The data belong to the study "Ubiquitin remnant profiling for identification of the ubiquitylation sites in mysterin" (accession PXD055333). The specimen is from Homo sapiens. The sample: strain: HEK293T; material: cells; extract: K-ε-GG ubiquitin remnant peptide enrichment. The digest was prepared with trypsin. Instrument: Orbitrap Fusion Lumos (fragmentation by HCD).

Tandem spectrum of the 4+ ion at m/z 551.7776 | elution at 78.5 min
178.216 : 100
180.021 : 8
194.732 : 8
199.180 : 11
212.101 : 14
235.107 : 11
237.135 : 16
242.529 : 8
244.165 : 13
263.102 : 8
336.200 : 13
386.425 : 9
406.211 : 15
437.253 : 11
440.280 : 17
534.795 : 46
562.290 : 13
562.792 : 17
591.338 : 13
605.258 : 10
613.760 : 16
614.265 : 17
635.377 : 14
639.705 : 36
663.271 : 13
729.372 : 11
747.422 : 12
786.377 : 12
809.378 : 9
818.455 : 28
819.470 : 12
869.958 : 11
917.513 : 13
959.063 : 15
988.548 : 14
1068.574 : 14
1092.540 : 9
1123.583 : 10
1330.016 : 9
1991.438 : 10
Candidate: VHVTQEDFEMAVAK(+114.04)VMQK 99%
Modifications: a diglycine remnant of ubiquitin on K14
Explained intensity: 20%
Bonds covered: 9 of 17
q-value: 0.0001
From protein: 26S proteasome regulatory subunit 8 (PSMC5, P62195)
Residues: 376-393
Observed mass: 2203.081 Da
Order not shown by the fragments: V1-H2, Q5-D7, F8-M10, K14-V15, M16-K18
Assigned peaks: 237.135 b2; 336.200 b3; 406.211 y3; 437.253 b4; 747.422 y5; 809.378 b7; 818.455 y6; 917.513 y7; 988.548 y8